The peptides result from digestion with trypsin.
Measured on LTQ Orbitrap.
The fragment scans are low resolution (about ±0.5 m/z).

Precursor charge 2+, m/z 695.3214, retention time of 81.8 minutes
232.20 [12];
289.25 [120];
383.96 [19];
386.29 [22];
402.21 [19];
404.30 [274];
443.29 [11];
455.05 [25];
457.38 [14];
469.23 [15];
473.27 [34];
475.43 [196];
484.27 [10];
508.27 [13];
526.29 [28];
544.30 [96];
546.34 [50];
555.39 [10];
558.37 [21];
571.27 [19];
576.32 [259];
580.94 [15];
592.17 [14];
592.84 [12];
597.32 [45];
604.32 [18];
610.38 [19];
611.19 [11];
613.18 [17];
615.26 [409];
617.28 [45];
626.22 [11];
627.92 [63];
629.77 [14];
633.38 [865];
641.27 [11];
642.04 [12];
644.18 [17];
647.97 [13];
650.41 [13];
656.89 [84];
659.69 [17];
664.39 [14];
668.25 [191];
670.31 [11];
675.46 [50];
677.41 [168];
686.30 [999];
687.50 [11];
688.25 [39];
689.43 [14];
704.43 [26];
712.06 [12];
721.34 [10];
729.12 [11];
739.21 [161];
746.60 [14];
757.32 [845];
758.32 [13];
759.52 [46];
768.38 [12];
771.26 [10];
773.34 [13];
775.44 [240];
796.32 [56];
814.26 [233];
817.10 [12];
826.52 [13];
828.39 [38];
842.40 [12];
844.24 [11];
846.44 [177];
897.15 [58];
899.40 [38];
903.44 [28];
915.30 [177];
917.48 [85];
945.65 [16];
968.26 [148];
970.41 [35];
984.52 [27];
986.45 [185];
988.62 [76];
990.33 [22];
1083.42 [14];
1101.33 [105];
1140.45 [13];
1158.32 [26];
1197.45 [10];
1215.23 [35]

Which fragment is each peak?
289.25,y3
404.30,y4
475.43,y5
576.32,y6
633.38,y7
704.43,y8
775.44,y9
846.44,y10
917.48,y11
988.62,y12
473.27,b6
544.30,b7
615.26,b8
757.32,b10
814.26,b11
915.30,b12
986.45,b13
1101.33,b14
386.29,y4-H2O
558.37,y6-H2O
828.39,y10-H2O
899.40,y11-H2O
970.41,y12-H2O
455.05,b6-H2O
526.29,b7-H2O
597.32,b8-H2O
668.25,b9-H2O
739.21,b10-H2O
796.32,b11-H2O
758.32,b10 13C

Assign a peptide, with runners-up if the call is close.
GADSAAAAAAGTADGGR
Confidence in the match: 0.99

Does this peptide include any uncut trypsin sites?
Count: 0.

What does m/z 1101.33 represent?
The annotation at m/z 1101.33 is b14, which stands for the first 14 residues (GADSAAAAAAGTAD), charge 1+.